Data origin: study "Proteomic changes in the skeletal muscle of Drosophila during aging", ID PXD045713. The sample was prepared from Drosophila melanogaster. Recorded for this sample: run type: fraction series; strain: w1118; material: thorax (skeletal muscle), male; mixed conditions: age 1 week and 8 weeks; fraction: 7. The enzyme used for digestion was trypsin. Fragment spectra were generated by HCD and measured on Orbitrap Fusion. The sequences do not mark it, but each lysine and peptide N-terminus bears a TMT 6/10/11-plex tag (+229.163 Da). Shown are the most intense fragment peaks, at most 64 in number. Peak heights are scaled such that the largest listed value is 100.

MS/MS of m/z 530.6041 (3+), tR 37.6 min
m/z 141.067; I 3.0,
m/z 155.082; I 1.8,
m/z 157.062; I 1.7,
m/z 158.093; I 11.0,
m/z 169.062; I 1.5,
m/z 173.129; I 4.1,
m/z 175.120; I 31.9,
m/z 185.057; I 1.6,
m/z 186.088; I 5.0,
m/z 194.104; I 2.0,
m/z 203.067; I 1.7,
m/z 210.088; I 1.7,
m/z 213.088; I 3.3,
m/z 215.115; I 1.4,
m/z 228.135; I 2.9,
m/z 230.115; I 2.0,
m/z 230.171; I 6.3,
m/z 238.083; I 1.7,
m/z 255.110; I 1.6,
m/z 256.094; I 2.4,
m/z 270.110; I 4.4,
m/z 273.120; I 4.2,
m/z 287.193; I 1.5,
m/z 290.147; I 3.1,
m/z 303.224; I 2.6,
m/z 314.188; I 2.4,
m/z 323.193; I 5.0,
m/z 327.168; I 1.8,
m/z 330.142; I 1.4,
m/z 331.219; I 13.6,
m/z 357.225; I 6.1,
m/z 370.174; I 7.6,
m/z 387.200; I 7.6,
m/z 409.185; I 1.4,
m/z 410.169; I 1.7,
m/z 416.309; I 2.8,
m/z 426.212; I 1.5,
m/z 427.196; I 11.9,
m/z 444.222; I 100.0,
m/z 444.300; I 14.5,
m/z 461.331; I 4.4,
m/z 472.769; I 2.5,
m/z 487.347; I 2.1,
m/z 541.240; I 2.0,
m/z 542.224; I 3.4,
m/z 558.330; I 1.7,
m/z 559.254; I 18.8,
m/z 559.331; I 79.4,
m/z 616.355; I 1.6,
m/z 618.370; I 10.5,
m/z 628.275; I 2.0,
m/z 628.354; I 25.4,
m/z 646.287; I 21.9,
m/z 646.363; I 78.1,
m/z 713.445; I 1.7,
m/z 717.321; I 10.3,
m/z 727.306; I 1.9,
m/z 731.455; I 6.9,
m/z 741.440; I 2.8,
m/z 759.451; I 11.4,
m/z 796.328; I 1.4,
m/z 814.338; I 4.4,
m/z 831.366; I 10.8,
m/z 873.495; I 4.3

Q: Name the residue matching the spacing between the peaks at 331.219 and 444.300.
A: Here the gap is 113.081, a match for leucine or isoleucine (L/I) with its residue mass of 113.084.

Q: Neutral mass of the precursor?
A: 1588.790 Da = 3 × (m/z − 1.00728).

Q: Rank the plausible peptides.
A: TLDSINASDGPDR [99%]

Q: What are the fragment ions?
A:
155.082 → internal GP
158.093 → y1-NH3
175.120 → y1
185.057 → internal DS-H2O
186.088 → internal NA
194.104 → y3²⁺
203.067 → internal DS
213.088 → internal PD
228.135 → internal IN
230.171 → cleaved tag
270.110 → internal DGP
273.120 → y2-NH3
290.147 → y2
303.224 → a1
331.219 → b1
370.174 → y3-NH3
387.200 → y3
416.309 → a2
426.212 → y4-H2O
427.196 → y4-NH3
444.222 → y4
444.300 → b2
541.240 → y5-H2O
542.224 → y5-NH3
559.254 → y5
559.331 → b3
618.370 → a4
628.275 → y6-H2O
628.354 → b4-H2O
646.287 → y6
646.363 → b4
717.321 → y7
731.455 → a5
741.440 → b5-H2O
759.451 → b5
814.338 → y8-NH3
831.366 → y8
873.495 → b6

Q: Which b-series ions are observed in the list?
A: b1, b2, b3, b4, b5 and b6.

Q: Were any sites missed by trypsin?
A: No missed cleavages.